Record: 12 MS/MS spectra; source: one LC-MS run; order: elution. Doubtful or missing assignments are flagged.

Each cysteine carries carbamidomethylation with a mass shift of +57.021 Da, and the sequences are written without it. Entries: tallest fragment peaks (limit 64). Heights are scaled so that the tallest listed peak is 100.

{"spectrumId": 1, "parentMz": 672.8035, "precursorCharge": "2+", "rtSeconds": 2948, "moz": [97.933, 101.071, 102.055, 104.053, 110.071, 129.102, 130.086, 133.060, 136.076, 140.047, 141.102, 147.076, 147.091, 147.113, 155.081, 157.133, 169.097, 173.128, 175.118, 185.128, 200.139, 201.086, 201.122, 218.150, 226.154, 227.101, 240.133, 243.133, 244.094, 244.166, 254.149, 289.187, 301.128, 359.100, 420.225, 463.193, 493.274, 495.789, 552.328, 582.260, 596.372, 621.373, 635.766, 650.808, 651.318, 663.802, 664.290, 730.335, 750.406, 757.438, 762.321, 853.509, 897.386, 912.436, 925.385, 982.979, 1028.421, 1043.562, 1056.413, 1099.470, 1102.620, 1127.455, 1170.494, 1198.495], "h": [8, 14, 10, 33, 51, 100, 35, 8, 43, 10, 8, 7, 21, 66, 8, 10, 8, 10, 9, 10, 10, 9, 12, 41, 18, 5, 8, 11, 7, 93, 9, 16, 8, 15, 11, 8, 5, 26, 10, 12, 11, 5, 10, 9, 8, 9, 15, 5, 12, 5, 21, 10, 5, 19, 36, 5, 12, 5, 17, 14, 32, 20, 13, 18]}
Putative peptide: RDNSTMGYMAAK
Estimated probability: 0.85
PTMs: none | Explained intensity: 50% | Protein's organism: Nematostella vectensis | Stretches of unproven order: R1-G7
Fragment ions: 147.11 y1; 218.15 y2; 289.19 y3; 420.23 y4; 762.32 b7; 925.39 b8; 463.19 b8²⁺; 1056.41 b9; 1127.46 b10; 1198.50 b11; 129.10 y1-H2O; 130.09 y1-NH3; 200.14 y2-H2O; 201.12 y2-NH3; 1170.49 y11-H2O; 897.39 a8; 1028.42 a9; 1099.47 a10; 663.80 precursor-H2O²⁺; 664.29 precursor-NH3²⁺; 104.05 immonium M; 136.08 immonium Y

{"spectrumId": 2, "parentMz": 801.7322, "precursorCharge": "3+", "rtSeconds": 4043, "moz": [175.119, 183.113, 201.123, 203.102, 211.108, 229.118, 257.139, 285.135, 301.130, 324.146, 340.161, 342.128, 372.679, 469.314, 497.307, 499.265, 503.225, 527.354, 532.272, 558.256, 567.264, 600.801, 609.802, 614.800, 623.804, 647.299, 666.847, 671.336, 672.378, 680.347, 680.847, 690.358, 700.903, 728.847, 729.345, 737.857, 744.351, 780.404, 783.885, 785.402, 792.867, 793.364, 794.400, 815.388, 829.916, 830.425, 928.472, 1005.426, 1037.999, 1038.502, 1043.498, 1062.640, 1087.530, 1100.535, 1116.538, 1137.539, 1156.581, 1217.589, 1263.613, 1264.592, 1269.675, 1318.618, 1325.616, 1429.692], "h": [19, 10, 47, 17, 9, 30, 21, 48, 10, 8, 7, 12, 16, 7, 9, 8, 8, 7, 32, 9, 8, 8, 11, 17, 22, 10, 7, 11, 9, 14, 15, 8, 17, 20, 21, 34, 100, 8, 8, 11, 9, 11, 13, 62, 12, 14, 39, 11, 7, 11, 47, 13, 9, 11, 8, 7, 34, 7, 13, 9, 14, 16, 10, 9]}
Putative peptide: EVVDKHQHCLLDIAPDEVER via the M+1 peak
Estimated probability: 0.99
PTMs: only the fixed ones | Explained intensity: 68% | Protein's organism: Nematostella vectensis | Stretches of unproven order: E1-V2, D4-Q7, E17-E19
Fragment ions: 175.12 y1; 532.27 y4; 647.30 y5; 744.35 y6; 372.68 y6²⁺; 815.39 y7; 928.47 y8; 1043.50 y9; 1156.58 y10; 1269.68 y11; 1429.69 y12; 783.89 y13²⁺; 1038.00 y17²⁺; 1087.53 y18²⁺; 229.12 b2; 567.26 b9²⁺; 623.80 b10²⁺; 680.35 b11²⁺; 737.86 b12²⁺; 794.40 b13²⁺; 829.92 b14²⁺; 211.11 b2-H2O; 690.36 b6-H2O; 558.26 b9-H2O²⁺; 614.80 b10-H2O²⁺; 671.34 b11-H2O²⁺; 728.85 b12-H2O²⁺; 729.35 b12-NH3²⁺; 785.40 b13-H2O²⁺; 201.12 a2; 342.13 int(PDE); 680.85 b11²⁺ 13C; 830.43 b14²⁺ 13C; 1038.50 y17²⁺ 13C

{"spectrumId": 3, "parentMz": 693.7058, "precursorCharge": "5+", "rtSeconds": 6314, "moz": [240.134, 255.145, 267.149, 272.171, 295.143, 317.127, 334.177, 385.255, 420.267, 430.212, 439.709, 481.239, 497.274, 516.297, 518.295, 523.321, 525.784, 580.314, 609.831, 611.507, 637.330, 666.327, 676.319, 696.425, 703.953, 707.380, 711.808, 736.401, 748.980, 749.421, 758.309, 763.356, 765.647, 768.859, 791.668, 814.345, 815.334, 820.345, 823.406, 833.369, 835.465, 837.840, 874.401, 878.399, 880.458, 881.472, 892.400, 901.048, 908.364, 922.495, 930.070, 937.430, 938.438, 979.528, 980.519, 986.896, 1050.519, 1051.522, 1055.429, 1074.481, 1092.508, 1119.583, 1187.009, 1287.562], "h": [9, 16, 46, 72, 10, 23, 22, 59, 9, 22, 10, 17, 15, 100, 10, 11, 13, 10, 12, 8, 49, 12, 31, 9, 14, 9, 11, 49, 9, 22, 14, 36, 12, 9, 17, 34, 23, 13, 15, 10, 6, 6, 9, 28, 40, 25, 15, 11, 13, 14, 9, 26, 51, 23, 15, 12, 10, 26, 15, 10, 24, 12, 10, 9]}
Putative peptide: FFDNYCHFYIHESPDHYVSLESCMLPR via the M+1 peak
Estimated probability: 0.90
PTMs: only the fixed ones | Explained intensity: 39% | Protein's organism: Nematostella vectensis | Stretches of unproven order: D3-D15, P26-R27
Fragment ions: 272.17 y2; 385.26 y3; 516.30 y4; 676.32 y5; 763.36 y6; 892.40 y7; 1092.51 y9; 295.14 b2; 986.90 b15²⁺; 1055.43 b16²⁺; 703.95 b16³⁺; 758.31 b17³⁺; 820.35 b19³⁺; 901.05 b21³⁺; 930.07 b22³⁺; 255.15 y2-NH3; 874.40 y7-H2O; 267.15 a2

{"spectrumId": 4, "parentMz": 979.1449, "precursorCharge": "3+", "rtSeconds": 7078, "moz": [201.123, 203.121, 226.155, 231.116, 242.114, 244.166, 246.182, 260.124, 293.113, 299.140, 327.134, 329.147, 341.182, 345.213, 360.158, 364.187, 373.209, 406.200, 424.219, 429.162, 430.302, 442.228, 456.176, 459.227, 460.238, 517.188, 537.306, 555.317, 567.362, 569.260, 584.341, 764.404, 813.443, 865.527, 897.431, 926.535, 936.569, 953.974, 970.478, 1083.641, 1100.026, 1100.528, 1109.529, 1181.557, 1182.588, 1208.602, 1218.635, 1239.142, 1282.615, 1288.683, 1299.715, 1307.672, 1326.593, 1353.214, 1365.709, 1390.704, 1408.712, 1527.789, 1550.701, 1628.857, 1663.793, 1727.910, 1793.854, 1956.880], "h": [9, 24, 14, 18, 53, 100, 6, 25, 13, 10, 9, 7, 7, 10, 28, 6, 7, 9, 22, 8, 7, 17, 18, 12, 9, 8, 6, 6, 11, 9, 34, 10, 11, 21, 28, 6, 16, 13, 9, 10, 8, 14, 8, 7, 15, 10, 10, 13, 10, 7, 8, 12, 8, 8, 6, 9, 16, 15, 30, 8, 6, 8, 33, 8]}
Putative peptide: STAISLYYELPESDFEYITQPKDPK via the M+1 peak
Estimated probability: 0.99
PTMs: none | Explained intensity: 54% | Protein's organism: Nematostella vectensis | Stretches of unproven order: S1-A3, Y8-E9, P11-D14, E16-Y17, T19-Q20, P21-D23, P24-K25
Fragment ions: 244.17 y2; 584.34 y5; 813.44 y7; 926.54 y8; 1218.64 y10; 1365.71 y11; 1793.85 y15; 897.43 y15²⁺; 953.97 y16²⁺; 1100.03 y18²⁺; 1181.56 y19²⁺; 260.12 b3; 373.21 b4; 460.24 b5; 226.16 y2-H2O; 341.18 y3-H2O; 242.11 b3-H2O; 442.23 b5-H2O; 555.32 b6-H2O; 345.21 a4; 201.12 int(IS); 293.11 int(YE); 299.14 int(YY-CO); 327.13 int(YY); 364.19 int(SLY); 429.16 int(PESD); 456.18 int(YYE); 569.26 int(LYYE); 1100.53 y18²⁺ 13C

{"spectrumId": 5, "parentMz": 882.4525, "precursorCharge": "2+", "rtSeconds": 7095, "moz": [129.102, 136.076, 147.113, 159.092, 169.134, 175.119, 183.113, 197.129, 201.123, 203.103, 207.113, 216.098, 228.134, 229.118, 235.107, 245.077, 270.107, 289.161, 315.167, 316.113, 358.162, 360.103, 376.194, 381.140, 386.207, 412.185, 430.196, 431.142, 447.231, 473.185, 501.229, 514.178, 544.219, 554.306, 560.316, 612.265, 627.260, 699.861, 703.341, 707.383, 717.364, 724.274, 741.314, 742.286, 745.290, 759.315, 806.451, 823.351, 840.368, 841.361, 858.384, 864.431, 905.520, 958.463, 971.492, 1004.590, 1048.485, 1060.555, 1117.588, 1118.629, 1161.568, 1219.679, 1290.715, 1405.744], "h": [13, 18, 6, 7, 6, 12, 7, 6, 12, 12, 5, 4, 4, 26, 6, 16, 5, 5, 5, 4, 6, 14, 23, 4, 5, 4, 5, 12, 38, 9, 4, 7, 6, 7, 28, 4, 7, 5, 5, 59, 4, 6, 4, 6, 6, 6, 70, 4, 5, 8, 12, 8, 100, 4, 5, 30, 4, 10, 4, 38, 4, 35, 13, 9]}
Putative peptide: LDEDATNVVVFLASNR via the M+1 peak
Estimated probability: 0.99
PTMs: none | Explained intensity: 75% | Stretches of unproven order: L1-D2
Fragment ions: 175.12 y1; 289.16 y2; 376.19 y3; 447.23 y4; 560.32 y5; 707.38 y6; 806.45 y7; 905.52 y8; 1004.59 y9; 1118.63 y10; 1219.68 y11; 1290.72 y12; 1405.74 y13; 229.12 b2; 358.16 b3; 473.19 b4; 544.22 b5; 759.32 b7; 858.38 b8; 627.26 b6-H2O; 742.29 b7-NH3; 840.37 b8-H2O; 841.36 b8-NH3; 201.12 a2; 216.10 int(TN); 245.08 int(DE); 315.17 int(TNV); 316.11 int(EDA); 360.10 int(DED); 431.14 int(DEDA)

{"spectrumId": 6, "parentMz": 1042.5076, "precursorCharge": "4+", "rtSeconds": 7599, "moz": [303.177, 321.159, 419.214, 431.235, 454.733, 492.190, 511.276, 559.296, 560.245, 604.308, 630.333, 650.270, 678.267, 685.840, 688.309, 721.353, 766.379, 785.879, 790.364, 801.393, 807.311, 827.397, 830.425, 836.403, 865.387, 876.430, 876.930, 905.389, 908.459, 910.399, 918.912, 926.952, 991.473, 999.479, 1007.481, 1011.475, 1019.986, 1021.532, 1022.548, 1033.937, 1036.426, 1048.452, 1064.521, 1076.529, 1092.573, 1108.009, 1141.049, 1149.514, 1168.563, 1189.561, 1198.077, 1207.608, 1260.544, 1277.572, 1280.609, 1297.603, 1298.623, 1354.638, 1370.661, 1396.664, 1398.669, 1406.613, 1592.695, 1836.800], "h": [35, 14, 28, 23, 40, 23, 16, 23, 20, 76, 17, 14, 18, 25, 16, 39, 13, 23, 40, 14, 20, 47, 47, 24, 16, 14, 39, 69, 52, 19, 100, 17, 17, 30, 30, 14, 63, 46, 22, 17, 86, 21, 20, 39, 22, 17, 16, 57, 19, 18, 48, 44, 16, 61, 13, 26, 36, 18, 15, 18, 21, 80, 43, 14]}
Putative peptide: RHETLEAAIADYAETVNELGETANGLVESNHPESEQIK via the M+2 peak
Estimated probability: 0.98
PTMs: none | Explained intensity: 47% | Protein's organism: Nematostella vectensis | Stretches of unproven order: R1-E6, A23-L26, S29-H31, P32-K38
Fragment ions: 830.43 y7; 1168.56 y10; 1297.60 y11; 1396.66 y12; 876.43 y16²⁺; 926.95 y17²⁺; 991.47 y18²⁺; 1019.99 y19²⁺; 1076.53 y20²⁺; 1141.05 y21²⁺; 1198.08 y22²⁺; 766.38 b6; 419.21 b7²⁺; 908.46 b8; 454.73 b8²⁺; 1021.53 b9; 511.28 b9²⁺; 1092.57 b10; 1207.61 b11; 604.31 b11²⁺; 1370.66 b12; 685.84 b12²⁺; 721.35 b13²⁺; 785.88 b14²⁺; 836.40 b15²⁺; 1007.48 b18²⁺; 1011.48 y19-NH3²⁺; 1189.56 y22-NH3²⁺; 827.40 b15-H2O²⁺; 876.93 b16-H2O²⁺

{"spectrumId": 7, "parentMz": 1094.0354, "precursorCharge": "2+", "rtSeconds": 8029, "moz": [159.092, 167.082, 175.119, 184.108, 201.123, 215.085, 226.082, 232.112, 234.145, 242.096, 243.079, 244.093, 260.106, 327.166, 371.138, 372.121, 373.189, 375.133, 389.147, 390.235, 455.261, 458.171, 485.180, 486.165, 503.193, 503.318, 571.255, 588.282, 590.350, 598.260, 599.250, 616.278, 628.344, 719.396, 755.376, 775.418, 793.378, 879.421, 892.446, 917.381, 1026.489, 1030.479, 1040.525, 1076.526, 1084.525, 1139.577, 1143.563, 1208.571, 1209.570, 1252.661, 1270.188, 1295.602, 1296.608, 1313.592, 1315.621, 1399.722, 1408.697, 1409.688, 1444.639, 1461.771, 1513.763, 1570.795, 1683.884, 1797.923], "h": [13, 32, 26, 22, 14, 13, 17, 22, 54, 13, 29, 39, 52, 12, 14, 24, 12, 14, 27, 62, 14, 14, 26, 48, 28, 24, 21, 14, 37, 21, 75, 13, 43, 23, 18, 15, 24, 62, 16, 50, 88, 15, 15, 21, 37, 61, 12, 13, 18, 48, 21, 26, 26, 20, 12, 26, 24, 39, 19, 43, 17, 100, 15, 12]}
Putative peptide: QMENIGNFLLFCESLGVSK via the M+1 peak
Estimated probability: 0.99
PTMs: only the fixed ones | Explained intensity: 68% | Protein's organism: Nematostella vectensis | Stretches of unproven order: Q1-M2, G16-V17, S18-K19
Fragment ions: 234.15 y2; 390.24 y4; 503.32 y5; 590.35 y6; 719.40 y7; 879.42 y8; 1026.49 y9; 1139.58 y10; 1252.66 y11; 1399.72 y12; 1513.76 y13; 1570.80 y14; 1683.88 y15; 1797.92 y16; 260.11 b2; 389.15 b3; 503.19 b4; 616.28 b5; 242.10 b2-H2O; 243.08 b2-NH3; 371.14 b3-H2O; 372.12 b3-NH3; 485.18 b4-H2O; 486.17 b4-NH3; 598.26 b5-H2O; 599.25 b5-NH3; 917.38 b8-NH3; 1030.48 b9-NH3; 1143.56 b10-NH3; 232.11 a2; 588.28 a5; 1084.53 precursor-H2O²⁺; 201.12 int(SL); 226.08 int(EN-H2O); 244.09 int(EN); 375.13 int(MEN)

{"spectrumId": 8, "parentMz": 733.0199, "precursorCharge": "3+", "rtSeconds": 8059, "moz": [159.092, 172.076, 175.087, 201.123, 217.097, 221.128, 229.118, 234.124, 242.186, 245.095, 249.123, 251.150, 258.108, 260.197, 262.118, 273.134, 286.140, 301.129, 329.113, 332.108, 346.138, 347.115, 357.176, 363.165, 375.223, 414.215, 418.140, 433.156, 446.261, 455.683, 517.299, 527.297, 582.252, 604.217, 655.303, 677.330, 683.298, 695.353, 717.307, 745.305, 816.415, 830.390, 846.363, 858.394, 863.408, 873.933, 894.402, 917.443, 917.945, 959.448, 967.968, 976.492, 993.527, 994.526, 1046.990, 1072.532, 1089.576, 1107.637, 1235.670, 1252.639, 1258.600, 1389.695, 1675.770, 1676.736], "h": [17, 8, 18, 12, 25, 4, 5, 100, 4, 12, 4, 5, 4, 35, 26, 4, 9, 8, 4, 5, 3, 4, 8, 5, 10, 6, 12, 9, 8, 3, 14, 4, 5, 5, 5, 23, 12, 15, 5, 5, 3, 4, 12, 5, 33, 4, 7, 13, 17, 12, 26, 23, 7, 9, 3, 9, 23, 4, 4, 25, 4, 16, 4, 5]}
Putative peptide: NFTSDEIHYLLWCAADLK via the M+1 peak
Estimated probability: 0.99
PTMs: only the fixed ones | Explained intensity: 73% | Protein's organism: Nematostella vectensis | Stretches of unproven order: N1-F2, E6-I7, L17-K18
Fragment ions: 260.20 y2; 375.22 y3; 446.26 y4; 517.30 y5; 677.33 y6; 863.41 y7; 976.49 y8; 1089.58 y9; 1252.64 y10; 1389.70 y11; 695.35 y11²⁺; 816.42 y13²⁺; 873.93 y14²⁺; 917.44 y15²⁺; 967.97 y16²⁺; 262.12 b2; 363.17 b3; 242.19 y2-H2O; 245.10 b2-NH3; 346.14 b3-NH3; 234.12 a2; 201.12 int(DL-CO); 221.13 int(FT-CO); 229.12 int(DL); 249.12 int(FT); 251.15 int(IH); 258.11 int(AAD); 273.13 int(HY-CO); 301.13 int(HY); 332.11 int(SDE); 347.12 int(WC); 414.22 int(IHY); 418.14 int(CAAD); 433.16 int(TSDE); 527.30 int(IHYL); 159.09 immonium W; 917.95 y15²⁺ 13C

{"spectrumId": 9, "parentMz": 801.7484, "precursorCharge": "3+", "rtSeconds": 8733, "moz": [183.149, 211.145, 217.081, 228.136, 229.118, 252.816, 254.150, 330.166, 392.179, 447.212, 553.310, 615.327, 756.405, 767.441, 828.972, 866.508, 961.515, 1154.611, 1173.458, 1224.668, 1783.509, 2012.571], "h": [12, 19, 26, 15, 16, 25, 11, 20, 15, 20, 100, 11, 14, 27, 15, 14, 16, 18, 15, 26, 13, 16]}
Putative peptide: TDLYDLLMNVATGEVTIPTHAK via the M+1 peak
Estimated probability: 0.90
PTMs: none | Explained intensity: 59% | Protein's organism: Nematostella vectensis | Stretches of unproven order: T1-D2, Y4-V10, A11-E14, T16-I17, P18-K22
Fragment ions: 553.31 y5; 767.44 y7; 866.51 y8; 1224.67 y12; 217.08 b2; 330.17 b3; 183.15 int(IP-CO); 211.15 int(IP); 229.12 int(DL); 392.18 int(DLY)

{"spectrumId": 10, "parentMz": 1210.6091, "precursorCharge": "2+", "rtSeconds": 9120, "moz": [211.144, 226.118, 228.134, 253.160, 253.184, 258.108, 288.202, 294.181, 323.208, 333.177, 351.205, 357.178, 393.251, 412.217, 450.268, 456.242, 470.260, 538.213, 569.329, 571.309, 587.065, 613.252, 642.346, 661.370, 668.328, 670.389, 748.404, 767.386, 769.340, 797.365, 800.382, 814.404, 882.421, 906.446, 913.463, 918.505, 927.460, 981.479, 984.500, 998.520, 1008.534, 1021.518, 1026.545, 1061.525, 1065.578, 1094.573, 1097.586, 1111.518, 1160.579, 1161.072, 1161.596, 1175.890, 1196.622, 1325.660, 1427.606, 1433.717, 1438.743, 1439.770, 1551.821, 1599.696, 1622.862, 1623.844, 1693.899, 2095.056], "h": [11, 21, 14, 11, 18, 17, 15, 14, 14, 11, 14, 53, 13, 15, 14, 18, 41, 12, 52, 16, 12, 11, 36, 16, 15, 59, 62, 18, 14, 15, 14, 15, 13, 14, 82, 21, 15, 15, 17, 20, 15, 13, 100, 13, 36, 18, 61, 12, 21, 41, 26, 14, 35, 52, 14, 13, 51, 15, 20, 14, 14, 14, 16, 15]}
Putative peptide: VPQSGPCAALLEMFGISAGCIIK via the M+1 peak
Estimated probability: 0.99
PTMs: only the fixed ones | Explained intensity: 31% | Protein's organism: Nematostella vectensis | Stretches of unproven order: P2-Q3, G5-P6, G15-I16, A18-K23
Fragment ions: 661.37 y6; 748.40 y7; 918.51 y9; 1065.58 y10; 1196.62 y11; 1325.66 y12; 1438.74 y13; 1551.82 y14; 1622.86 y15; 1693.90 y16; 927.46 y17²⁺; 2095.06 y20; 1160.58 y22²⁺; 412.22 b4; 797.37 b8; 981.48 b10; 1094.57 b11; 1161.07 y22²⁺ 13C

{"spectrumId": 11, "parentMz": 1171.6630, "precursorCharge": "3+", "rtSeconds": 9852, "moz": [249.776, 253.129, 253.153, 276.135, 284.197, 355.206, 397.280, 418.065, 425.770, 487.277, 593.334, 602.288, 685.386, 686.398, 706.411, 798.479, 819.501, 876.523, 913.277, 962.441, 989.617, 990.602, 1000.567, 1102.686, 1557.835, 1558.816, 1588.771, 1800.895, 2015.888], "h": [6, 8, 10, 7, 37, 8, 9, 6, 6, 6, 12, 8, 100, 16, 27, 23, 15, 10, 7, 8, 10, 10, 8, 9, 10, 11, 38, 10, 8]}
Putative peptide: IAVLPPEVGLLPNLETLALSENNLTTLPDNLVK via the M+2 peak
Estimated probability: 0.80
Fragment ions: 685.39 y6; 798.48 y7; 1000.57 y9; 1557.84 y14; 284.20 b3; 397.28 b4; 819.50 b8; 876.52 b9; 989.62 b10; 1102.69 b11; 593.33 int(PPEVGL)

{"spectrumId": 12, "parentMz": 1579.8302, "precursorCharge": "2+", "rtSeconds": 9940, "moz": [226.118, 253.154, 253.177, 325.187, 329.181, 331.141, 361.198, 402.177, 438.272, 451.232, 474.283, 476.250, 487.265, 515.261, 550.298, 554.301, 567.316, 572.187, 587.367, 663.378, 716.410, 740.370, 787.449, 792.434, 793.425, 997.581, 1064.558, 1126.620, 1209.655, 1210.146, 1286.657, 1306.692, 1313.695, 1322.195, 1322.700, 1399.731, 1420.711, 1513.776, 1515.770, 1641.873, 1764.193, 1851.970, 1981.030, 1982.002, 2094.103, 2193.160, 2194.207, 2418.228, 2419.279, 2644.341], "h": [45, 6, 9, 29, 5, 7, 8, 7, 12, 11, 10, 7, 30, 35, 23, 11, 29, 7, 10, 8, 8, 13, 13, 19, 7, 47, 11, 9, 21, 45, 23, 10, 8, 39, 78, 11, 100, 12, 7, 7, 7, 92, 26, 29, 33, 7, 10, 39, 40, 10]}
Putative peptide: ALSGWPQPQVLEPLQNLCEPLAELLWR via the M+1 peak
Estimated probability: 0.98
PTMs: only the fixed ones | Explained intensity: 67% | Protein's organism: Nematostella vectensis | Stretches of unproven order: A1-G4, P6-Q7, P8-Q9, P13-L14, P20-L21, W26-R27
Fragment ions: 361.20 y2; 474.28 y3; 587.37 y4; 716.41 y5; 787.45 y6; 997.58 y8; 1126.62 y9; 1286.66 y10; 1399.73 y11; 1513.78 y12; 1641.87 y13; 1851.97 y15; 1981.03 y16; 2094.10 y17; 2193.16 y18; 1209.66 y20²⁺; 1322.20 y22²⁺; 329.18 b4; 515.26 b5; 740.37 b7; 1064.56 b10; 1306.69 b12; 1313.70 y22-NH3²⁺; 487.27 a5; 226.12 int(PQ); 325.19 int(PQV); 331.14 int(SGW); 438.27 int(PQVL); 451.23 int(PQPQ); 550.30 int(PQPQV); 567.32 int(PQVLE); 663.38 int(PQPQVL); 1322.70 y22²⁺ 13C

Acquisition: The sample is from Nematostella vectensis. Protease for the digest: trypsin. These are HCD spectra acquired on Q Exactive.